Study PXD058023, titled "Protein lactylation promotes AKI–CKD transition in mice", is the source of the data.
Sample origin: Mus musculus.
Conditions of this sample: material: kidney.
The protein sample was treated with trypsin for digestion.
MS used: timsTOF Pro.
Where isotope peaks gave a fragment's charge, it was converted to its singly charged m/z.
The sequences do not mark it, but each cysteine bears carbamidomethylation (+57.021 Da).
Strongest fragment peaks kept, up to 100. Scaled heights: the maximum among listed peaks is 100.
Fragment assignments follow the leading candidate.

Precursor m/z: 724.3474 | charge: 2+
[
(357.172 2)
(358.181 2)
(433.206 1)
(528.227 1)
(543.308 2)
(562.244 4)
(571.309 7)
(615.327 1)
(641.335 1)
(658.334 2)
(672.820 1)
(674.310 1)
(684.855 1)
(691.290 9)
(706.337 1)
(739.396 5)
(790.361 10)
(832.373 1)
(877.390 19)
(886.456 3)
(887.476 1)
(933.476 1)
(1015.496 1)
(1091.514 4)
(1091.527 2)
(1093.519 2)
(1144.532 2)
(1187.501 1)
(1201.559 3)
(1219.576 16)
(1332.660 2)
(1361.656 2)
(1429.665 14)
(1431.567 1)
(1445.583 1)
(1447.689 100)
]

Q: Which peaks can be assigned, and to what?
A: 433.206 (y3), 562.244 (y4), 691.290 (y5), 790.361 (y6), 877.390 (y7), 1091.527 (y8), 1219.576 (y9), 1332.660 (y10), 357.172 (b3), 571.309 (b4), 658.334 (b5), 886.456 (b7), 1015.496 (b8), 1144.532 (b9), 1201.559 (y9-H2O), 739.396 (b6-H2O), 1447.689 (prec)

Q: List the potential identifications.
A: DLQK(+86.04)SVEEEER, 0.90